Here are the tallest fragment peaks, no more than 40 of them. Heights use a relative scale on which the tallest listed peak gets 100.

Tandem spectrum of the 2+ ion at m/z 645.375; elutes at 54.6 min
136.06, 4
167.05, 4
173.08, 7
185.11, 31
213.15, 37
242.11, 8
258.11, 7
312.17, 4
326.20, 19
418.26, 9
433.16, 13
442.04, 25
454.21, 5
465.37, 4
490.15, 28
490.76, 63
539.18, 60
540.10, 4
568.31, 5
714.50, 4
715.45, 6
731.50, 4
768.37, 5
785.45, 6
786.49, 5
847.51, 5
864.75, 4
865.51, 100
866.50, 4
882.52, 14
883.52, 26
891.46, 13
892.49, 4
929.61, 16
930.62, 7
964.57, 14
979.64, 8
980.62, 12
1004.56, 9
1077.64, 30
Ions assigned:
y2: 242.11
y4: 454.21
y5: 568.31
y7: 768.37
y8: 865.51
y8^2: 433.16
y9: 964.57
y10: 1077.64
y10^2: 539.18
b2: 213.15
b3: 326.20
y1-18: 167.05
y8-18: 847.51
y1 or a2: 185.11
y8 isotope: 866.50
First choice: IVIVPSLNPDGR(+10), probability 99%
Modifications: a heavy SILAC label on R12; Calculated mass: 1288.7379 Da; Cleavages seen: 7 of 11; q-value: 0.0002; Protein: Carboxypeptidase D (CPD, O75976); Location: 1030-1041; Taxon: Homo sapiens; Order not fixed by the main ion series: I1-V2, S6-L7, P9-D10, G11-R12

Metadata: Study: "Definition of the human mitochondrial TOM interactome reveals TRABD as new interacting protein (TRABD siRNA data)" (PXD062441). Organism: Homo sapiens. Sample details: strain: HEK293 Flp-In T-REx; material: whole cell lysate; medium: SILAC DMEM high glucose with 10% dialyzed FBS; time: 72 h after siRNA transfection; silac mix: TRABD siRNA versus non-targeting siRNA. The enzyme used for digestion was trypsin. Peptides were fragmented with HCD and the spectra were recorded on Orbitrap Ascend. Fragments were measured at unit resolution, so match them within 0.5 m/z.